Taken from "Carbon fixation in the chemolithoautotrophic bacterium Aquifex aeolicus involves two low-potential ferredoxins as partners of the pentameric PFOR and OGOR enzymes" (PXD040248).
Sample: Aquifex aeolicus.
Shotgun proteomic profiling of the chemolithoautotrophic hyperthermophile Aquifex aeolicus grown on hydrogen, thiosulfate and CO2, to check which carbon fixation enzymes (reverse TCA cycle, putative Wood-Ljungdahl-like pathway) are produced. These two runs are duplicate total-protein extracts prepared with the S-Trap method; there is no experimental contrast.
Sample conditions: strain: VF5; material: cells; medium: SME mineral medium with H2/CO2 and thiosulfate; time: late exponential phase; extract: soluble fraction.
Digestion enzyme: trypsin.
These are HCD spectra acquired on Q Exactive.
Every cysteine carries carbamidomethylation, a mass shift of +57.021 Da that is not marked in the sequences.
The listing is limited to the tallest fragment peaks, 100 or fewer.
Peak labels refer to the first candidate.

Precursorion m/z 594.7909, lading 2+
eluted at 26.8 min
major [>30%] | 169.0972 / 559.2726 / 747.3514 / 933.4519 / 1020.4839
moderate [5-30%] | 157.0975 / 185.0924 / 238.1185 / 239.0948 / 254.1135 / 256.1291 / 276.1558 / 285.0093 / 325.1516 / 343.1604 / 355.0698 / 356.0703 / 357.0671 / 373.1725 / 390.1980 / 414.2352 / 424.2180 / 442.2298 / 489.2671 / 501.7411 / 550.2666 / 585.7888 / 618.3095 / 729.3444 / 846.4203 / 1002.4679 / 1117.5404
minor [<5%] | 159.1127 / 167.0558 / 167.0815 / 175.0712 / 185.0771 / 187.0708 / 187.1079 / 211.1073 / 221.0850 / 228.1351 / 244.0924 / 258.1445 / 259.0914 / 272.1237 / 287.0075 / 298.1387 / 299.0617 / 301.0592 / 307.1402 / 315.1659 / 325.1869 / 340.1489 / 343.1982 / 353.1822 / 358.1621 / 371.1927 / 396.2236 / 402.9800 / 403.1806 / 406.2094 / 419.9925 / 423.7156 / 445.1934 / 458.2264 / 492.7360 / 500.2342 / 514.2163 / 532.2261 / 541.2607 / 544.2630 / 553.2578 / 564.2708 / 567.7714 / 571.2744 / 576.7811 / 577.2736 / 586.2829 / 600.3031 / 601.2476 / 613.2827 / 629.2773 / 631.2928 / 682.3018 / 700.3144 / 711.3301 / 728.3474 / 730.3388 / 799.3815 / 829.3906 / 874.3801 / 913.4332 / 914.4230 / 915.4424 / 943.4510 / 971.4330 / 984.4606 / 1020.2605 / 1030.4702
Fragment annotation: y2 +EK 276.1558, y3 +N 390.1980, y4 +V 489.2671, y5 +E 618.3095, y6 +E 747.3514, y7 +V 846.4203, y7^2+ 423.7156, y8 +S 933.4519, y9 +S 1020.4839, y10 +P 1117.5404, y10^2+ 559.2726, b2 +AP 169.0972, b3 +S 256.1291, b4 +S 343.1604, b5 +V 442.2298, b6 +E 571.2744, b7 +E 700.3144, b8 +V 799.3815, b9 +N 913.4332, y2-18 258.1445, y3-17 373.1725, y5-18 600.3031, y6-18 729.3444, y7-17 829.3906, y8-18 915.4424, y8-18^2+ 458.2264, y9-18 1002.4679, y9-18^2+ 501.7411, y10-18^2+ 550.2666, b3-18 238.1185, b4-18 325.1516, b5-18 424.2180, b6-18 553.2578, b7-18 682.3018, a3 228.1351, a4 315.1659, a5 414.2352, precursor-18^2+ 585.7888, precursor-17^2+ 586.2829, PS-28 internal 157.0975, SV-28 internal 159.1127, PS-18 internal 167.0815, SS internal 175.0712, PS internal 185.0924, SV internal 187.1079, NE internal 244.0924, PSS-18 internal 254.1135, EE internal 259.0914, PSS internal 272.1237, VEE-18 internal 340.1489, VEE internal 358.1621, PSSV internal 371.1927, SSVE internal 403.1806, SVEE internal 445.1934, PSSVE internal 500.2342, PSSVEE internal 629.2773
Peptide candidates: {"APSSVEEVNEK": "99%"}
Elemental formula: C49H81N13O21; Precursor mass error: +0.2 ppm; Matched intensity: 82%; Bonds covered: 9 of 10; Protein's organism: Aquifex aeolicus; Neutral mass: 1187.567 Da